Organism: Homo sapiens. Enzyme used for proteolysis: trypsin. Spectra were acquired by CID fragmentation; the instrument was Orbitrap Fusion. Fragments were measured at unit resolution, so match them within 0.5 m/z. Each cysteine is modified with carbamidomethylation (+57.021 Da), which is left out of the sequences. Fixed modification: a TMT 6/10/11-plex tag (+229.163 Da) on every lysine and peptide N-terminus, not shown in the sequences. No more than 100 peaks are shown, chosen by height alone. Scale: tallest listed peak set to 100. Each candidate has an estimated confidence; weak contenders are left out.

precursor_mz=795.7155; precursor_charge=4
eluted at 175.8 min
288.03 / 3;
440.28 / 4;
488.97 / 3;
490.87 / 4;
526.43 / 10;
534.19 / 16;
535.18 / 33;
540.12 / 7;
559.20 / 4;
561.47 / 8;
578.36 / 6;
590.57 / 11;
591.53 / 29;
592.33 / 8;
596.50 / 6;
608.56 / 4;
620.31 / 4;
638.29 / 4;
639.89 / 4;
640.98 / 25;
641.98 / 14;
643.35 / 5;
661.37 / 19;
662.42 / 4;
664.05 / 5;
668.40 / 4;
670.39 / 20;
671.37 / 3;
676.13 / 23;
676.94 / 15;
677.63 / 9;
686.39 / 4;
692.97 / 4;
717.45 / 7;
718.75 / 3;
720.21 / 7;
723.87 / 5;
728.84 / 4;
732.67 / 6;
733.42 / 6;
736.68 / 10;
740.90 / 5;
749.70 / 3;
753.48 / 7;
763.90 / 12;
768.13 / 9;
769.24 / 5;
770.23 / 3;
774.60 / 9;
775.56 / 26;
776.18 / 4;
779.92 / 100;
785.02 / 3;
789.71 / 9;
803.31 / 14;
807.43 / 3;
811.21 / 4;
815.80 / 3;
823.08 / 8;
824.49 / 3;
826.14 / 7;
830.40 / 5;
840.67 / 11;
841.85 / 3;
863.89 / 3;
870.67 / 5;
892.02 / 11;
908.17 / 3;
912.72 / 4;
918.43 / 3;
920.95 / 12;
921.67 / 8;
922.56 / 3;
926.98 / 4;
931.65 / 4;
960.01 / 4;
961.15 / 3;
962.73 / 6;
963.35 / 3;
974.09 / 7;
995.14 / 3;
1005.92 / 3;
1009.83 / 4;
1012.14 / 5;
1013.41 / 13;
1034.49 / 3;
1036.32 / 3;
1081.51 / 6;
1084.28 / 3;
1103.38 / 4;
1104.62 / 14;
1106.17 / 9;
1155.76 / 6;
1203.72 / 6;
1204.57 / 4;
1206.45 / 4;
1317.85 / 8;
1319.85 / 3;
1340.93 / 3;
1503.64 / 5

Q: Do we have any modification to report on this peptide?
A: Yes, this peptide carries oxidation on M7.

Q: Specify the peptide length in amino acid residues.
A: 22 residues.

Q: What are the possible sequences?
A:
* KYETVIM[Oxidation]PVFGIATPFHIATIK 0.99

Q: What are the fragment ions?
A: y3 = 590.57 | y4 = 661.37 | y4+i = 662.42 | b7^2 = 670.39 | y12^2 = 749.70 | y19^3 = 768.13 | y5 = 774.60 | y13^2 = 823.08 | b18^3 = 840.67 | b11^2 = 870.67 | y15^2 = 920.95 | b14^2 = 1013.41 | y8 = 1155.76 | b17^2 = 1203.72

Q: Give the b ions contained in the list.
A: b7, b11, b14, b17 and b18.